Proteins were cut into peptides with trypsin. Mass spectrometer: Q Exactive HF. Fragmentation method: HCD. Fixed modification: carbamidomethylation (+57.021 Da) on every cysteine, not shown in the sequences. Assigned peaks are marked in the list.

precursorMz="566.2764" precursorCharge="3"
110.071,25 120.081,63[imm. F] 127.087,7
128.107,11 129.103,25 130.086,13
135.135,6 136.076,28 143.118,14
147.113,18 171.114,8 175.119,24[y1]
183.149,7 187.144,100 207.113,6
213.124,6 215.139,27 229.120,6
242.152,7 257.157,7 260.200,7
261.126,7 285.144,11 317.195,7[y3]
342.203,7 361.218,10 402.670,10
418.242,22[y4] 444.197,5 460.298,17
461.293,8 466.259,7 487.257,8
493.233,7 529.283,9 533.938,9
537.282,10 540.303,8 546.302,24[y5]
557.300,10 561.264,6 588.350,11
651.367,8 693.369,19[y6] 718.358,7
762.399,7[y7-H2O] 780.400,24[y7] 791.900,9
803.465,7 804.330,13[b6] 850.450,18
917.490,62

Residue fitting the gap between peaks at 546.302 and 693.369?
Observed difference: 147.067. Matching residue: phenylalanine (F). Residue mass: 147.068.

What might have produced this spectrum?
VWQM[Oxidation]QDLSFQTAAR, very high, 99%

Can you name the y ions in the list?
y1, y3, y4, y5, y6 and y7.

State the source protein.
UDP-glucose ceramide glucosyltransferase-like 1 (uggt1, A0A8D3CES2), residues 309 to 322.

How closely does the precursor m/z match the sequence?
The calculated m/z comes out at 566.2752, for an error of +2.0 ppm.

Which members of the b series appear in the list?
b6.